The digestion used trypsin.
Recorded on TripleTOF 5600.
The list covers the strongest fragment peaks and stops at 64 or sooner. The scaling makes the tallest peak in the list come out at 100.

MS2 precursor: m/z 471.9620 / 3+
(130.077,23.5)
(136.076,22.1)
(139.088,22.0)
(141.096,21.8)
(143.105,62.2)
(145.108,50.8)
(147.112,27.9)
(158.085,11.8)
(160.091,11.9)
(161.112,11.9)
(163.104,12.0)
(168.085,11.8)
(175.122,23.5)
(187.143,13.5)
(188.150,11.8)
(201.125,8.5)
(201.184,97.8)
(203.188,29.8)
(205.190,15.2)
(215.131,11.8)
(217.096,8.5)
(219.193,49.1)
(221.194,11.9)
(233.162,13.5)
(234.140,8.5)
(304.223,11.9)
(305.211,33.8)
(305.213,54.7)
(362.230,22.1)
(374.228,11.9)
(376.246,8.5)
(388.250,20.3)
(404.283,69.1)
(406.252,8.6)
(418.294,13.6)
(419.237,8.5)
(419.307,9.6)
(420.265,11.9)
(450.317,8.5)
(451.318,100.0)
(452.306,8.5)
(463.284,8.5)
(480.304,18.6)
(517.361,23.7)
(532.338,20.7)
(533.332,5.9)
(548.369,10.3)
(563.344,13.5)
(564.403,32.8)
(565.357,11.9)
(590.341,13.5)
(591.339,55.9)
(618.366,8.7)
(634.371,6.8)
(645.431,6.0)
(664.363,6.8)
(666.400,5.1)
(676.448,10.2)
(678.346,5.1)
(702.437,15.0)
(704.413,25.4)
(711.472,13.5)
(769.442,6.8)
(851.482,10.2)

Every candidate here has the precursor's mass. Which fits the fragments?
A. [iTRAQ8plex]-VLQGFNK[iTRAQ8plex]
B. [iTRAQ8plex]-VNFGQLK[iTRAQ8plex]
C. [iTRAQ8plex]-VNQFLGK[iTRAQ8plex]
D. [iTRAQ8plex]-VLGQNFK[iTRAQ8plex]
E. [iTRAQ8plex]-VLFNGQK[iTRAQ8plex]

A: [iTRAQ8plex]-VLQGFNK[iTRAQ8plex]. Matched b and y ions: 7 for A, 3 for B, 2 for C, 4 for D and 3 for E.

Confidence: firm
Annotated peaks: 305.21 (cleaved tag), 404.28 (b1), 451.32 (y1), 517.36 (b2), 565.36 (y2), 645.43 (b3), 702.44 (b4), 769.44 (y4)